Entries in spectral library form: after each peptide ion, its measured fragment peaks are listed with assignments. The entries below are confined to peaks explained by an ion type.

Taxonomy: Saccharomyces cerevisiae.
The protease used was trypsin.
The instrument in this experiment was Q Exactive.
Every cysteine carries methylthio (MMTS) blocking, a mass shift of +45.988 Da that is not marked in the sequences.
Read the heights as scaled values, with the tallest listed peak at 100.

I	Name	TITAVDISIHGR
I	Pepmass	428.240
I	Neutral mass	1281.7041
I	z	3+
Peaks
110.071|70 = Imm-H
112.087|4 = Imm-R-NH3
158.092|7 = y1-NH3
175.118|23 = y1
187.143|100 = a2
197.128|8 = b2-H2O
215.138|10 = b2
232.139|27 = y2
369.200|7 = y3
482.280|4 = y4
569.308|15 = y5
682.401|7 = y6
797.423|15 = y7
896.490|7 = y8
Estimated confidence: very strong